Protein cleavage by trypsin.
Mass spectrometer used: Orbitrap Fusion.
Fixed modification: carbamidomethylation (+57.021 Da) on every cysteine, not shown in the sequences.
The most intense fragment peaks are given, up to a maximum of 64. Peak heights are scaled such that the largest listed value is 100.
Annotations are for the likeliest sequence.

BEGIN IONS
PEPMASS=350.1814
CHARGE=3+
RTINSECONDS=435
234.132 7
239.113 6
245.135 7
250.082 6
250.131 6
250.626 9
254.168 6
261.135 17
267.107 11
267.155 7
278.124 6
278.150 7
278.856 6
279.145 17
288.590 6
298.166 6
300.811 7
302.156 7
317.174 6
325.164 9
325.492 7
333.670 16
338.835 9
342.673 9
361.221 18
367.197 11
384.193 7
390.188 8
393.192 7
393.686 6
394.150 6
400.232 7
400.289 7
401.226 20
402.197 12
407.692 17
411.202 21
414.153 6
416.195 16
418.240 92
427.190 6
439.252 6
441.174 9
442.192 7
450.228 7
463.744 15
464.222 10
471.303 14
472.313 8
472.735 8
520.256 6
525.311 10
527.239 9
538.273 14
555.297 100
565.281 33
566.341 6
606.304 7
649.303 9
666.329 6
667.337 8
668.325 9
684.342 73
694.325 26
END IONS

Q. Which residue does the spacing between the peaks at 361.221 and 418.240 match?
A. The spacing of 57.019 matches glycine (G), whose residue mass is 57.021.

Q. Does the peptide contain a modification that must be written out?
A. Modifications to report: none.

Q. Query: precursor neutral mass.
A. Applying (m/z − 1.00728) × 3 yields 1047.522 Da.

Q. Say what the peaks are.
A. 361.22 y3; 418.24 y4; 555.30 y5; 278.15 y5++; 684.34 y6; 342.67 y6++; 411.20 y7++; 400.23 y4-H2O; 538.27 y5-NH3; 666.33 y6-H2O; 333.67 y6-H2O++; 402.20 y7-H2O++; 239.11 int. HE-CO; 267.11 int. HE

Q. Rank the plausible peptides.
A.
#1 NLHEHGSVR (firm, 99%)

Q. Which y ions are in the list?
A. y3, y4, y5, y6 and y7.

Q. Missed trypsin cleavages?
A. None present.

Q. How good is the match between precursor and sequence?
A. The calculated m/z is 350.1809, so the error is +1.3 ppm.